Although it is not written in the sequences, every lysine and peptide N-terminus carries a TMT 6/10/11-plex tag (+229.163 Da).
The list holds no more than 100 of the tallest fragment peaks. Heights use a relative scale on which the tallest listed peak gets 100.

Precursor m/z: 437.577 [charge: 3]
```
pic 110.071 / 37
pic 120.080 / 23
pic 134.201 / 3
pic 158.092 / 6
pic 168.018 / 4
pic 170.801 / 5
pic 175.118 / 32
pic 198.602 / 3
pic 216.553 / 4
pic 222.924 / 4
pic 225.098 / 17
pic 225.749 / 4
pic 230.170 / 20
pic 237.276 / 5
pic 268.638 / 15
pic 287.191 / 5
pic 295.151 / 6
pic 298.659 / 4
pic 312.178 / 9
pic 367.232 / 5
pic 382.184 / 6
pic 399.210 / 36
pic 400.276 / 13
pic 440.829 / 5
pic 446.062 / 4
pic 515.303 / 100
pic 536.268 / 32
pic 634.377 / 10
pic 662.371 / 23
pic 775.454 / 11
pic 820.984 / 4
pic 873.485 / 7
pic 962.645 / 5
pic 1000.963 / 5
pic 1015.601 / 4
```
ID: GLDFLHSHR
Est. probability: 99%
Mods: only the fixed ones
Formula: C56[13C]4H92N17[15N]O15
Theoretical neutral mass: 1309.7094 Da
Matched intensity: 84%
Bond coverage: 8 of 8
Source protein: Cyclin-dependent kinase 4 (CDK6, A0A8C0TA97)
Residues: 132-140
Measured neutral mass: 1309.709 Da
Residues whose order the peaks leave open: none
Annotation: 110.071 (immonium H); 120.080 (immonium F); 158.092 (y1-NH3); 175.118 (y1); 225.098 (internal-HS); 230.170 (whole tag); 268.638 (y4 2+); 287.191 (b1); 295.151 (y2-NH3); 312.178 (y2); 382.184 (y3-NH3); 399.210 (y3); 400.276 (b2); 515.303 (b3); 536.268 (y4); 634.377 (a4); 662.371 (b4); 775.454 (b5)

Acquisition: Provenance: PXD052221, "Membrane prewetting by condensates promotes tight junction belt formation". Sampled organism(s): Canis lupus familiaris. Conditions of this sample: strain: MDCK-II. Proteolysis was carried out with trypsin. The instrument used was Orbitrap Fusion Lumos.